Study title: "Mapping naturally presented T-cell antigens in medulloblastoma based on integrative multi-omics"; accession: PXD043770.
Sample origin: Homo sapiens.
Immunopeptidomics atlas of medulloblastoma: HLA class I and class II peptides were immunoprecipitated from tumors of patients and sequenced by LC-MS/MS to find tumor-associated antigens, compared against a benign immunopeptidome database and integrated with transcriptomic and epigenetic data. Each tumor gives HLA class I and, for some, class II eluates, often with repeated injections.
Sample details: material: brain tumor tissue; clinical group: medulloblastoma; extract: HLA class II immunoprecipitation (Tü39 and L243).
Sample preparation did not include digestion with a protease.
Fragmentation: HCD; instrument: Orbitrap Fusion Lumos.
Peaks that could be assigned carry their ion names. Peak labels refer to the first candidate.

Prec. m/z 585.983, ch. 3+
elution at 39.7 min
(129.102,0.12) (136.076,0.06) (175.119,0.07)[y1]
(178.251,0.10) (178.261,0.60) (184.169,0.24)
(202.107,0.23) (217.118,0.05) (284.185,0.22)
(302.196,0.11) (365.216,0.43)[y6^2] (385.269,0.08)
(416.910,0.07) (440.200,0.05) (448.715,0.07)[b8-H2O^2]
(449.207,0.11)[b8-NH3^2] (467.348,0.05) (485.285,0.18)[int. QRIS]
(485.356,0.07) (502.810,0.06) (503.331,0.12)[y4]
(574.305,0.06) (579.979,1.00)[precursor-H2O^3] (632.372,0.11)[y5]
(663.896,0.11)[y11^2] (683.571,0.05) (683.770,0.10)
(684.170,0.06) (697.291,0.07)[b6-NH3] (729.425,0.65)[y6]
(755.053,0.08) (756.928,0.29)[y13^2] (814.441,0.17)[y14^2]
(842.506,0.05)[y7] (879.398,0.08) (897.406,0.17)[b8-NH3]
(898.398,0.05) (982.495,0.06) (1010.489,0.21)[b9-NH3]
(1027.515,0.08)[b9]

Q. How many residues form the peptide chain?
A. It has 15 residues.

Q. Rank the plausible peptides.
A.
- QDGEQRISLPESLKR (prob. 0.99)

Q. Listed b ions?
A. b9.

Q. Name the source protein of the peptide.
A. Complement C3 (C3, P01024), residues 276 to 290.

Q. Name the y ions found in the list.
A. y1, y4, y5, y6, y7, y11, y13 and y14.